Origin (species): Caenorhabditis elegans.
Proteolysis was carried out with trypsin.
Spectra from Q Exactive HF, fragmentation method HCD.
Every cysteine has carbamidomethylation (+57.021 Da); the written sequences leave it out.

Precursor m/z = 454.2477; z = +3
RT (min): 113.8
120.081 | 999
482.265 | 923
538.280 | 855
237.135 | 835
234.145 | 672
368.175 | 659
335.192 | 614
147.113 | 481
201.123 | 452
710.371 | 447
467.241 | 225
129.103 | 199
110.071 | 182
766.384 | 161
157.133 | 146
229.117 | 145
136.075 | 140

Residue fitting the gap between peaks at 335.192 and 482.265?
For a gap of 147.073, the match is phenylalanine (F), with residue mass 147.068.

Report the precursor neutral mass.
1359.721 Da, which is the difference m/z − 1.00728 multiplied by 3.

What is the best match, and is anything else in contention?
VHMVAIDIFTSK
ID confidence: near certain

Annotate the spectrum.
120.081 (imm F); 482.265 (y4); 538.280 (b5); 237.135 (b2); 234.145 (y2); 368.175 (b3); 335.192 (y3); 147.113 (y1); 201.123 (int. ID-CO); 710.371 (y6); 467.241 (b4); 129.103 (y1-H2O); 110.071 (imm H); 766.384 (b7); 229.117 (int. ID)